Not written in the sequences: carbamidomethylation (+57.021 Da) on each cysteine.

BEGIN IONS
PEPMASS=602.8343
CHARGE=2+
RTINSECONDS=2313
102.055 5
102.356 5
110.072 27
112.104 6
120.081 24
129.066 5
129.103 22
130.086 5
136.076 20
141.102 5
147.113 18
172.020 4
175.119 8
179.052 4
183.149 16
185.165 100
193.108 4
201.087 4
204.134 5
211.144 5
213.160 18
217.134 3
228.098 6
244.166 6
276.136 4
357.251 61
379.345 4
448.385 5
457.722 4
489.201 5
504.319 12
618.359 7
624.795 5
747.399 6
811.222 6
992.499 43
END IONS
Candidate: VISSAENFPIK (confidence 0.99)
Modified residues: none | Matched intensity: 71% | Protein match: FecR protein domain-containing protein (TPE_2594, S6A548) | Residues the ladder does not order: V1-I2, S3-A5, P9-I10
Peak assignments: 147.113 y(1) +K; 357.251 y(3) +PI; 504.319 y(4) +F; 618.359 y(5) +N; 747.399 y(6) +E; 992.499 y(9) +SSA; 213.160 b(2) +VI; 129.103 y(1)-H2O; 130.086 y(1)-NH3; 185.165 a(2); 183.149 internal PI-CO; 201.087 internal AE; 211.144 internal PI; 102.055 immonium E; 120.081 immonium F

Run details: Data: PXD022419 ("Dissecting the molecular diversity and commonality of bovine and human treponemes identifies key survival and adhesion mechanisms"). Conditions of this sample: organism: Treponema pedis; material: cell pellet. The proteins had been digested by trypsin. The mass spectrometer was Q Exactive.